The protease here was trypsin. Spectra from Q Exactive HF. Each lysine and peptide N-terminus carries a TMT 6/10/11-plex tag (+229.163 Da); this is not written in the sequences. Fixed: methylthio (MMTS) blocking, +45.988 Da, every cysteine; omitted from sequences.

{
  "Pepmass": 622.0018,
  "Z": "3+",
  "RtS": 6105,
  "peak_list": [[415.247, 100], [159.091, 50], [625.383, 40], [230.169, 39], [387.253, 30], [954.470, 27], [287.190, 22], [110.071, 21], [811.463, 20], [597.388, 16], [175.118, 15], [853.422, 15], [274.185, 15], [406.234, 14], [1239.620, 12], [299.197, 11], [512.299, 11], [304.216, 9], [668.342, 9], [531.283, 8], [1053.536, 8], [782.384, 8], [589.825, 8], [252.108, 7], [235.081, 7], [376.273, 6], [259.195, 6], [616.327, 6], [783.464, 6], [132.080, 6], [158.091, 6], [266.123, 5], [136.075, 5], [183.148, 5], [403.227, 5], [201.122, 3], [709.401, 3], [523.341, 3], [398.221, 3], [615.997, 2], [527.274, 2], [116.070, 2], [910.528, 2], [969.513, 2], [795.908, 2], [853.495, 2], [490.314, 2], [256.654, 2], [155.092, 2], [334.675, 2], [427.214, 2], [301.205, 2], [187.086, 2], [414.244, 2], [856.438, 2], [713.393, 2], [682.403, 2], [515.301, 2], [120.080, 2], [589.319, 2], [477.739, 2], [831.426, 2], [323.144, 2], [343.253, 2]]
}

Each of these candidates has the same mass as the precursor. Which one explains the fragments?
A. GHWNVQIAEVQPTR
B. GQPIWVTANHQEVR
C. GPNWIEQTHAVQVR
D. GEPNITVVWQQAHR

B.

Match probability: 0.99
Peak labels:
imm. H: 110.07
y1-NH3: 158.09
imm. W: 159.09
y1: 175.12
int(VT): 201.12
tag ion: 230.17
int(NH): 252.11
a1: 259.20
int(HQ): 266.12
y2: 274.19
b1: 287.19
int(ANH): 323.14
y5^2: 334.68
a2: 387.25
b2-NH3: 398.22
y3: 403.23
b2: 415.25
y7^2: 427.21
y8^2: 477.74
b3: 512.30
y9^2: 527.27
y4: 531.28
a4: 597.39
prec-H2O^3: 616.00
prec-NH3^3: 616.33
b4: 625.38
y5: 668.34
y6: 782.38
a5: 783.46
b12^2: 795.91
b5: 811.46
y7: 853.42
b6: 910.53
y8: 954.47
y9: 1053.54
y10: 1239.62